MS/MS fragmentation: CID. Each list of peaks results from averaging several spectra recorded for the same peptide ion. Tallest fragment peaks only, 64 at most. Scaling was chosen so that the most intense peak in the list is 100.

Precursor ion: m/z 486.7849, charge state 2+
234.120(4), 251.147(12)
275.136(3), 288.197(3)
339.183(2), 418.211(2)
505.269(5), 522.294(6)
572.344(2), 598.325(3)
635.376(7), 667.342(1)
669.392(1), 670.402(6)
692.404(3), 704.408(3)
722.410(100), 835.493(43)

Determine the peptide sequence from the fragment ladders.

The precursor ion (m/z 486.7849, charge 2+) has a neutral mass of 971.555 Da.

For the y series, read from the C-terminus and start from water plus a proton (19.018):
y2 288.197: +269.179 = a mass that would fit L/I + R
y4 522.294: +234.097 = a mass that would fit A + Y, or F + S, or H + P
y5 635.376: +113.082 = L/I
y6 722.410: +87.034 = S
y7 835.493: +113.083 = L/I
Delta mass, final y ion to intact peptide (MH+): 137.07 = H

Reading from the N-terminal end, the b series starts at a proton (1.007):
b2 251.147: +250.140 = a mass that would fit H + L/I
b? 598.325: +347.178 = a gap that this step does not resolve
Beyond the last b ion, up to the whole peptide (MH+, less water): 356.23 = a gap that this step does not resolve

The complement of y 522.294 lies 147.05 from b 598.325: F
The complement of y 288.197 lies 87.05 from b 598.325: S

These steps get as far as HLSLFS(269.179 Da), leaving the gaps open. L = Leu or Ile.

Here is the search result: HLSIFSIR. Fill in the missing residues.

IR accounts for the 269.179 gap (calc. 269.185).
Its calculated mass is 971.555 Da, and the precursor gives 971.555.

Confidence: 0.99
Interpreted peaks:
b2	251.147
y2	288.197
y4-NH3	505.269
y4	522.294
b5	598.325
y5	635.376
b6-H2O	667.342
y6-H2O	704.408
y6	722.410
y7	835.493